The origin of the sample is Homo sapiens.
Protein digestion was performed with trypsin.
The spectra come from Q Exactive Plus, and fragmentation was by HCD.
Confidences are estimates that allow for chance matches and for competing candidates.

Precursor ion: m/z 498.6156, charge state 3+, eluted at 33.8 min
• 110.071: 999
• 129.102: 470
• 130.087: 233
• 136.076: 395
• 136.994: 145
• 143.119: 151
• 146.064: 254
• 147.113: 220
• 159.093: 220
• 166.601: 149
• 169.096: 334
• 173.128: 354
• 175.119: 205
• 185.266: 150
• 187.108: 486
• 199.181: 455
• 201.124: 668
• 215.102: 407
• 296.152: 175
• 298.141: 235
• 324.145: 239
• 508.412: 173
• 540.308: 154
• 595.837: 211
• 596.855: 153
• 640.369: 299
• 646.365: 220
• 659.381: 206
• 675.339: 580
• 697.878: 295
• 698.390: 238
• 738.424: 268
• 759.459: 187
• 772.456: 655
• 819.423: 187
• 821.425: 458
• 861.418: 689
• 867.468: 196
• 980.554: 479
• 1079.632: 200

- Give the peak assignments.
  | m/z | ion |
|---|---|
| 110.071 | imm H |
| 187.108 | a2 |
| 980.554 | y8 |
| 129.102 | y1-H2O |
| 215.102 | b2 |
| 640.369 | y11 2+ |
| 697.878 | y12 2+ |
| 738.424 | y6 |
| 130.087 | y1-NH3 |
| 147.113 | y1 |
| 1079.632 | y9 |
| 867.468 | y7 |
| 540.308 | y9 2+ |
| 596.855 | y10 2+ |

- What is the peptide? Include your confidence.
  VDSLVIEHIQVNK
Probability: 99%
Could also be: none found

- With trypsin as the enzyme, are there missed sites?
  Missed cleavages: none.

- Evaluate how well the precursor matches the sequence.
  The expected m/z is 498.6156, making the error 0.0 ppm.